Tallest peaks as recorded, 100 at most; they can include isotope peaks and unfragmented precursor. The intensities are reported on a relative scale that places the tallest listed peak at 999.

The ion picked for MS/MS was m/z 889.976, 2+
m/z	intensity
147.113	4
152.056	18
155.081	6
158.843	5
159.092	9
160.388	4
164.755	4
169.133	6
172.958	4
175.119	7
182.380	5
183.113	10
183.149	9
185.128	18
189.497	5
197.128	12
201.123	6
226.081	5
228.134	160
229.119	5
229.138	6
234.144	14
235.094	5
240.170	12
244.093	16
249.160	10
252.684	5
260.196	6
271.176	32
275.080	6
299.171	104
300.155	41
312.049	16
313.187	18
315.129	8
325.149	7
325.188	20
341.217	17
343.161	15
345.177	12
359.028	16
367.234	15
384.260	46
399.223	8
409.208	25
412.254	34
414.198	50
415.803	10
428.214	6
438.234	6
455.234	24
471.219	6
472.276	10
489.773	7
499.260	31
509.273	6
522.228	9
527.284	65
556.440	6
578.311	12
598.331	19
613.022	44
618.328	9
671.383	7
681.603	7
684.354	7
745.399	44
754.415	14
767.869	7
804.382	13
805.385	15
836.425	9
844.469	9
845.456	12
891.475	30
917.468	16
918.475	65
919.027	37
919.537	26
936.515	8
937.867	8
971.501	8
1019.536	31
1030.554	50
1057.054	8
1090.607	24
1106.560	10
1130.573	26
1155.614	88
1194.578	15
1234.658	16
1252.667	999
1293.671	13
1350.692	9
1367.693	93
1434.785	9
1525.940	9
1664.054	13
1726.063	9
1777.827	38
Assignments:
1252.67  y11
228.13  b3
299.17  b4
1367.69  y12
1155.61  y10
527.28  b6
384.26  a5
745.40  y6
300.16  int ALD
412.25  b5
271.18  a4
499.26  y4
409.21  int DPPV
598.33  y5
185.13  int AL
341.22  int GVAL
1234.66  y11-H2O
917.47  b10-H2O
234.14  y2
345.18  y3-NH3
197.13  int PV
845.46  y16-H2O++
578.31  y10++
844.47  y7
618.33  y11-NH3++
399.22  int VALD
684.35  y12++
201.12  int LD-CO
509.27  b6-H2O
229.14  b3 isotope
169.13  int PV-CO
229.12  int LD
147.11  y1
Proposed peptides:
1) AGVALDPPVDVFVHQSK (very high, 99%)
Mods: none; Intensity explained: 67%; Cleavages seen: 11 of 16; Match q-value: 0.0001; Source protein: Protein lin-28 homolog A (Lin28a, Q8K3Y3); Position in protein: 62-78; Organism: Mus musculus; Neutral mass: 1777.937 Da; Order not shown by the fragments: A1-V3, P8-D10, H14-Q15

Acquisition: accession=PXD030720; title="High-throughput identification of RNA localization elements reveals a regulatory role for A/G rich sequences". The analysed material came from Mus musculus. Desthiobiotinylated in vitro transcribed RNA probes on streptavidin beads incubated with differentiated CAD or N2a cell lysate; eluates TCA-precipitated, microwave-assisted trypsin digestion; nanoAcquity UPLC with Q Exactive, HCD; MaxQuant label-free. Conditions of this sample: material: RNA pull-down eluate from differentiated neuronal cell lysate; extract: desthiobiotinylated RNA affinity purification. Enzymatic digestion was performed using trypsin. The instrument in this experiment was Q Exactive HF. Fragment m/z values are singly charged equivalents where a charge could be assigned, and as recorded otherwise.